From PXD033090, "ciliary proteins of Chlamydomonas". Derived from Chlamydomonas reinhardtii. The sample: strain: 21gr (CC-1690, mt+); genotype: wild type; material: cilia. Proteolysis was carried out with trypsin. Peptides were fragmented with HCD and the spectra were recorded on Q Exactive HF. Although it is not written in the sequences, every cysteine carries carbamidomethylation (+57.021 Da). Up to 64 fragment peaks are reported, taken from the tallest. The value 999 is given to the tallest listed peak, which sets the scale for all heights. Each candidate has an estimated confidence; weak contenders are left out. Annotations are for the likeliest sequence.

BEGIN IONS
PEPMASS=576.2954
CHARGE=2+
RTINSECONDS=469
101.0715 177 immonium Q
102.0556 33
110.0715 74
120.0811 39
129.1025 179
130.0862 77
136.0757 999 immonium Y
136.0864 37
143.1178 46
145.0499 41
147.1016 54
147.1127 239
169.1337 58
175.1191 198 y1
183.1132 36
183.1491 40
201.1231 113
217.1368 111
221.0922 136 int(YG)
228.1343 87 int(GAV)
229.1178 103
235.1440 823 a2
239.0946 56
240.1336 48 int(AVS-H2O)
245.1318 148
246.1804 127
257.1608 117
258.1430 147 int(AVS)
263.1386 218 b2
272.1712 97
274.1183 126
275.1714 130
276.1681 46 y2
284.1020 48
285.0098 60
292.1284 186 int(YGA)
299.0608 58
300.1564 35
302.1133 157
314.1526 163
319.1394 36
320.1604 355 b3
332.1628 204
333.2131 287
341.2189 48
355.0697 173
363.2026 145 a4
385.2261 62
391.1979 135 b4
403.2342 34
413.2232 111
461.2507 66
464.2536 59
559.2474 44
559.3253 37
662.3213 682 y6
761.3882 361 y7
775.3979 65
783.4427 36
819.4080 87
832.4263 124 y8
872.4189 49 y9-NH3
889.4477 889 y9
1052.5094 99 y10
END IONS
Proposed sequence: VYGAVSGNQTR, firm
Monoisotopic mass: 1150.5731 Da | Cleavages seen: 7 of 10 | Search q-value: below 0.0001 | Source protein: Uncharacterized protein (CHLRE_09g390949v5, A8J199) | Organism: Chlamydomonas reinhardtii | Measured neutral mass: 1150.576 Da